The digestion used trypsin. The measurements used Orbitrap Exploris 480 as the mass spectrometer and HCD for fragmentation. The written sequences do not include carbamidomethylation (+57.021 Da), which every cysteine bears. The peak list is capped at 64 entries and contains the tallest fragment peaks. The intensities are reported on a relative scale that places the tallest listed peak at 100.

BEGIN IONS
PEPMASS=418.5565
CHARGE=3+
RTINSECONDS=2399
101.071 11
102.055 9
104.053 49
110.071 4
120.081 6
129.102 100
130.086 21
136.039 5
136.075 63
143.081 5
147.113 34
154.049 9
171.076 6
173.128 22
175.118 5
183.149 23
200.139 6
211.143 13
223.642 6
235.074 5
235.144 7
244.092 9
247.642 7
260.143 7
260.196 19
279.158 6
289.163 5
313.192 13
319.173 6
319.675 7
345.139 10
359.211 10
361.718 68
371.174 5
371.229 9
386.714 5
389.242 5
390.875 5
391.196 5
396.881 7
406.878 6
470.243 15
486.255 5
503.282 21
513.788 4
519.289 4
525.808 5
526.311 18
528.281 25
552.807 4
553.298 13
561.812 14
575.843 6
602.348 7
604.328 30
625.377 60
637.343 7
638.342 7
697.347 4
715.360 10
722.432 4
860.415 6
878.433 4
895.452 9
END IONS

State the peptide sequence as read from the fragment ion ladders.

The precursor ion (m/z 418.5565, charge 3+) has a neutral mass of 1252.648 Da.

Reading from the C-terminal end, the y series starts at water plus a proton (19.018):
y1 147.113: +128.095 = K
y2 260.196: +113.083 = L/I
y3 389.242: +129.046 = E
y4 503.282: +114.040 = N
y5 604.328: +101.046 = T
y7 895.452: +291.124 = possibly Q + Y
Between the last y ion and the whole peptide (MH+): 358.20 = an unassigned stretch

With a proton (1.007) as the starting point, the b ladder from the N-terminus reads:
b2 260.143: +259.136 = possibly K + M
b3 359.211: +99.068 = V

Combined: [gap 259.136]V[gap 291.124]TNELK. These steps give only the mass of each gap. Read L as L or I.

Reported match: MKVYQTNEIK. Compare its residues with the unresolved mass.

Gap 259.136 -> MK (259.135)
Gap 291.124 -> YQ (291.122)
Calculated mass 1252.649 Da; observed 1252.648 Da.

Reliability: 99%
Annotation:
- 101.071: imm. Q
- 102.055: imm. E
- 104.053: imm. M
- 129.102: y1-H2O
- 130.086: y1-NH3
- 136.075: imm. Y
- 147.113: y1
- 260.143: b2
- 260.196: y2
- 345.139: internal TNE
- 359.211: b3
- 371.229: y3-H2O
- 389.242: y3
- 391.196: internal VYQ
- 486.255: y4-NH3
- 503.282: y4
- 519.289: internal KVYQ
- 552.807: y9-H2O^2+
- 553.298: y9-NH3^2+
- 561.812: y9^2+
- 604.328: y5
- 715.360: y6-NH3
- 878.433: y7-NH3
- 895.452: y7